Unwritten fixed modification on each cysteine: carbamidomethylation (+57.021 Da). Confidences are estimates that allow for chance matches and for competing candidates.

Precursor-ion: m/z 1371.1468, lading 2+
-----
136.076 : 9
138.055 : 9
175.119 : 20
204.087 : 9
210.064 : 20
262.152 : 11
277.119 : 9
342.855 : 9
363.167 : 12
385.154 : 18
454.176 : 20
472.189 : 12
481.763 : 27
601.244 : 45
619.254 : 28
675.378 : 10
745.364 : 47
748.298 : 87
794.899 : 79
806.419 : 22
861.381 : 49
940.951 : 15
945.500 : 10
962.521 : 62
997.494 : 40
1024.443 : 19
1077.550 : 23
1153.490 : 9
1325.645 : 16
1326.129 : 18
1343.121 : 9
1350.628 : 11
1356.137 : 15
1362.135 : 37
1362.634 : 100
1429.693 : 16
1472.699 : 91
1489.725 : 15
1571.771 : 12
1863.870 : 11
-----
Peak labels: y1 175.119, y2 262.152, y6 675.378, y7 806.419, y8 962.521, y9 1077.550, y12 1489.725, y12²⁺ 745.364, y13²⁺ 794.899, y15²⁺ 940.951, y16²⁺ 997.494, b3 385.154, b4 472.189, b5 619.254, b6 748.298, b7 861.381, b8 1024.443, b9 1153.490, y8-NH3 945.500, y12-NH3 1472.699, y13-NH3 1571.771, y15-NH3 1863.870, b4-H2O 454.176, b5-H2O 601.244, prec-H2O²⁺ 1362.135, prec-NH3²⁺ 1362.634, FE internal 277.119, imm(Y) 136.076
Hits:
- [-17.0265]-QLCSFEIYEVPWEDRMSLVNSR	0.99
Mods: cyclisation to pyroglutamate on the N-terminus
Chemical formula: C121H181N31O38S2
Calculated mass: 2740.2625 Da
Bonds covered: 14 of 21
From protein: Cystatin-S (CST4, P01036)
Location: 116-137
Measured neutral mass: 2740.279 Da
Stretches of unproven order: Q1-C3, P11-E13, S17-N20

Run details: Organism of origin: Homo sapiens. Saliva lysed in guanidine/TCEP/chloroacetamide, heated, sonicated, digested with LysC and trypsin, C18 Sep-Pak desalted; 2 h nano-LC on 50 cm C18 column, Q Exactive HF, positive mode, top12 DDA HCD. Sample details: material: stimulated saliva; extract: LysC and trypsin digest; method: nano-LC C18 reversed phase, Q Exactive HF, top12 DDA HCD. Digestion was done with trypsin. Fragmentation = HCD.